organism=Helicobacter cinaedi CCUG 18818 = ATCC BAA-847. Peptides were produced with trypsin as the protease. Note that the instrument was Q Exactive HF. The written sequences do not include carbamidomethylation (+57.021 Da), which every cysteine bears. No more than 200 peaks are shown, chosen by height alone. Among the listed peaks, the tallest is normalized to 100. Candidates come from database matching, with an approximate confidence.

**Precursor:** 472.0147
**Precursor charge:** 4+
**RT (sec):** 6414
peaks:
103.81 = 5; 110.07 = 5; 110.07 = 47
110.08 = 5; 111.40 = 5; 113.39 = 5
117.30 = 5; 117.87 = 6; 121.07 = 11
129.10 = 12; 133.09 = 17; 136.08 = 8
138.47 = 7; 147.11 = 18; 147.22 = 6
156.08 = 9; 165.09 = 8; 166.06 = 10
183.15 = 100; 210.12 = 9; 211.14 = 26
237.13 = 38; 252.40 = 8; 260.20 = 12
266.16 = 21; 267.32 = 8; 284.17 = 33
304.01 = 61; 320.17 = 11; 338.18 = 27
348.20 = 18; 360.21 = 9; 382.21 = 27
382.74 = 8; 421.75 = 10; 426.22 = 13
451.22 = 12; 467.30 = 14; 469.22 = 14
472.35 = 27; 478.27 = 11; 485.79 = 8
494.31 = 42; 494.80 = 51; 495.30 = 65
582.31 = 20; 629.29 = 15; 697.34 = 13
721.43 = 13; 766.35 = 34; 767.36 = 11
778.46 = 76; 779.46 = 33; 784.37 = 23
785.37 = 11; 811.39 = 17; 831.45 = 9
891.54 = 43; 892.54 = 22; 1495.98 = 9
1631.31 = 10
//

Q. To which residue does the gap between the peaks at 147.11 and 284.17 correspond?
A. Between the peaks lies a gap of 137.06, matching histidine (H), for which the residue mass is 137.06.

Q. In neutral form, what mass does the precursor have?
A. 1884.030 Da, i.e. (m/z − 1.00728) × 4.

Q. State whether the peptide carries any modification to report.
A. No, none to report.

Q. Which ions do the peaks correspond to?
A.
y1 147.11
y2 284.17
y4 494.31
y6 721.43
y7 778.46
y8 891.54
y9^2 494.80
b2 237.13
b3 338.18
b4 469.22
b5 582.31
b6 697.34
b7 784.37
y1-18 129.10
y2-18 266.16
b2-18^2 110.07
b3-18 320.17
b4-18 451.22
b7-18 766.35
int(LP-28) 183.15
int(LP) 211.14
int(PIH) 348.20
int(PLGN) 382.21
imm(H) 110.07
b7-18 M+1 767.36
y7 M+1 779.46
b7 M+1 785.37
y8 M+1 892.54

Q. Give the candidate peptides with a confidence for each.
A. {"VHTMLDSLPLGNLPIHK": "99%"}

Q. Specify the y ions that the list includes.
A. y1, y2, y4, y6, y7, y8 and y9.